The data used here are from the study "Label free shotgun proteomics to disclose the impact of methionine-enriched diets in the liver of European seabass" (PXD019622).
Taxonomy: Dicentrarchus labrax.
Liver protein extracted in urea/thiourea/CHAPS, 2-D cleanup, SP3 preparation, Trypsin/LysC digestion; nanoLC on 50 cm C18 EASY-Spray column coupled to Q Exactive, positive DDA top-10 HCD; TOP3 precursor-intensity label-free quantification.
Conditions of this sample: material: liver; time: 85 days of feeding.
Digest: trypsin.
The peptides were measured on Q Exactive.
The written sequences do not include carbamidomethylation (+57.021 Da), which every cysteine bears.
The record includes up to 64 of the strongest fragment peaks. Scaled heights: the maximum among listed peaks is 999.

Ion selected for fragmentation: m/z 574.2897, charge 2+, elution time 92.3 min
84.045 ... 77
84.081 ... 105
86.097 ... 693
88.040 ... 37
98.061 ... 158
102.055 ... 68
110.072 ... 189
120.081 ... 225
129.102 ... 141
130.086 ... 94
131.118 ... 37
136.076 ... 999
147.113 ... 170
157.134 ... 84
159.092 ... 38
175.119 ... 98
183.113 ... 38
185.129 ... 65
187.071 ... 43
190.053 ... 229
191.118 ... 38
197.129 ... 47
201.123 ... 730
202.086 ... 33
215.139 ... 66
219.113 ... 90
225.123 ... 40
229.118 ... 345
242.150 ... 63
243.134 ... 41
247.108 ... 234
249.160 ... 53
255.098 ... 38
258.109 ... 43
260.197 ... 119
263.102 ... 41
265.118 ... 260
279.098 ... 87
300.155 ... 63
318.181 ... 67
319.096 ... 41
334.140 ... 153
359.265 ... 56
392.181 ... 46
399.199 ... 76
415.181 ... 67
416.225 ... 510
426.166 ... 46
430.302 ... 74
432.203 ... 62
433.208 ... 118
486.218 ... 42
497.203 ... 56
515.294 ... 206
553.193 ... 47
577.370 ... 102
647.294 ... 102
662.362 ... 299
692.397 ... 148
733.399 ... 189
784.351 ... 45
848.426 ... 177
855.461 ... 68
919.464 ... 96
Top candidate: DLADAFVPSGR - 99%
Matched intensity: 52%; Bond coverage: 7 of 10; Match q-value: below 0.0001; Taxon: Dicentrarchus labrax; Neutral mass: 1146.565 Da; Residues the ladder does not order: D1-L2, P8-G10
Explained peaks: 86.097 = imm(L/I), 88.040 = a1, 120.081 = imm(F), 157.134 = int LA-CO, 175.119 = y1, 185.129 = int LA, 187.071 = int AD, 191.118 = int AF-CO, 197.129 = int VP, 201.123 = a2, 219.113 = int AF, 229.118 = b2, 258.109 = int ADA, 300.155 = b3, 318.181 = int AFV, 334.140 = int DAF, 399.199 = y4-NH3, 415.181 = b4, 416.225 = y4, 433.208 = int DAFV, 486.218 = b5, 515.294 = y5, 662.362 = y6, 733.399 = y7, 848.426 = y8, 919.464 = y9